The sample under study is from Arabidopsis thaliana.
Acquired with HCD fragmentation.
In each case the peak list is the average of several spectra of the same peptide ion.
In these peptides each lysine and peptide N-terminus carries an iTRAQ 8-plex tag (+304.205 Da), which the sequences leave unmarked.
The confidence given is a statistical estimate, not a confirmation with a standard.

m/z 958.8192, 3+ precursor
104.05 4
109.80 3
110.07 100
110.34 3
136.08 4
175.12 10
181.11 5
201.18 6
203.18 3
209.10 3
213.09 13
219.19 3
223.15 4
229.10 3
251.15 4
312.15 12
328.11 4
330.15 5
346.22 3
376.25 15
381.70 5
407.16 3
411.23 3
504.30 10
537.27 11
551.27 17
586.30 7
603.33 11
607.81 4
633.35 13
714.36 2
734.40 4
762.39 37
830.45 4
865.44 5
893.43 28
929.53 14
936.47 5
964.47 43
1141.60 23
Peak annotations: y1 +R = 175.12; y5 = 603.33; y7 +VQ = 830.45; y8 +V = 929.53; y10 +PD = 1141.60; b1 +A = 376.25; b2 +Q = 504.30; b3 +E = 633.35; b4 +E = 762.39; b5 +M = 893.43; b6 +A = 964.47; b7(2+) +H = 551.27; b8(2+) +L = 607.81; y5-NH3 = 586.30; y6-NH3 = 714.36; a4 = 734.40; a5 = 865.44; a6 = 936.47; AH-CO internal = 181.11; AH internal = 209.10; DP internal = 213.09; HL-CO internal = 223.15; PM internal = 229.10; HL internal = 251.15; PDV internal = 312.15; DPD internal = 328.11; PMT internal = 330.15; YGAD internal = 407.16; imm(M) = 104.05; imm(H) = 110.07; imm(Y) = 136.08
Putative peptide: AQEEMAHLLYGADPDVVQPMTVR, 0.99
Modifications: only the fixed ones
Calculated monoisotopic mass: 2873.4359 Da
Bonds covered: 13 of 22
Order not shown by the fragments: L9-D13, P14-D15, V17-Q18, P19-V22